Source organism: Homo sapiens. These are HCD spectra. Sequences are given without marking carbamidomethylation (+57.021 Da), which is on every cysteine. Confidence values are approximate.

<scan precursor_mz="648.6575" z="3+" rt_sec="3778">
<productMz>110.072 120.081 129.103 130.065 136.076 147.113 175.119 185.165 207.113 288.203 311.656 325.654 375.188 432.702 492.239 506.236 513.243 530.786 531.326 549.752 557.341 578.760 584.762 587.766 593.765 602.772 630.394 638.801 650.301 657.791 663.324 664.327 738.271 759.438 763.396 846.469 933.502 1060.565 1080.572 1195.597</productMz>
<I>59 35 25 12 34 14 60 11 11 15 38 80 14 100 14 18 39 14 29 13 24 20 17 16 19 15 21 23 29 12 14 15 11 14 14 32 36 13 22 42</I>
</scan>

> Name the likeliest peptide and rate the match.
[+43.0058]-IDSPGHVDFSSEVTAALR - 90%

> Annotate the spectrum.
b8^2: 432.702
b6^2: 325.654
y1: 175.119
imm(H): 110.072
y11: 1195.597
y9: 933.502
imm(F): 120.081
y8: 846.469
y5: 531.326
b6: 650.301
a1: 129.103
y10: 1080.572
y6: 630.394
b9^2: 506.236
y2: 288.203
y7: 759.438
b7^2: 375.188
b10^2: 549.752
b12^2: 657.791

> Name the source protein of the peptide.
Elongation factor 2 (EEF2, P13639), residues 103 to 120.

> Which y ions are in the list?
y1, y2, y5, y6, y7, y8, y9, y10 and y11.

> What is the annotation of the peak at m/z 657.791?
m/z 657.791 is identified as b12^2, representing the first 12 residues (IDSPGHVDFSSE), charge 2+.

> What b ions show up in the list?
b6, b7, b8, b9, b10 and b12.